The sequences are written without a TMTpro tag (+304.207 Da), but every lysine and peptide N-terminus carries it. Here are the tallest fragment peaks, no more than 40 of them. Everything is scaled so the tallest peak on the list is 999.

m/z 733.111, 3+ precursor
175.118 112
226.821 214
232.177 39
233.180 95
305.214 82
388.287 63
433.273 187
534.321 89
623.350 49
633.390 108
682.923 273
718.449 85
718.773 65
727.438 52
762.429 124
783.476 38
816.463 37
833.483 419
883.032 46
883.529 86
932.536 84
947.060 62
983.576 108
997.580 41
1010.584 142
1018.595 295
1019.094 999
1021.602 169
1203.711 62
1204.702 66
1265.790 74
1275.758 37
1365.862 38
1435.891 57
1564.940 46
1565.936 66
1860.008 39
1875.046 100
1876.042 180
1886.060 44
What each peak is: y1 +R at 175.118 | y5 at 623.350 | y8 +KPL at 1265.790 | y10 +AV at 1435.891 | y10^2+ at 718.449 | y11 +E at 1564.940 | y13^2+ +TV at 883.032 | b1 +Q at 433.273 | b2 +T at 534.321 | b3 +V at 633.390 | b4 +E at 762.429 | b6 +AV at 932.536 | b7^2+ +K at 682.923 | y7-17 at 816.463 | b12-17^2+ at 947.060 | precursor-17^3+ at 727.438 | intact tag at 305.214 | y13^2+ isotope at 883.529 | y11 isotope at 1565.936
Proposed sequence: QTVEAVKPLSFTLR
Confidence: 99%
Competing matches: n/a
Modified residues: only the fixed ones | Molecular formula: C88[13C]14H171N21[15N]4O27 | Monoisotopic mass: 2196.3127 Da | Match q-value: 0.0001 | Precursor neutral mass: 2196.311 Da

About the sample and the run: Digestion: trypsin. For these measurements the instrument was Orbitrap Fusion Lumos.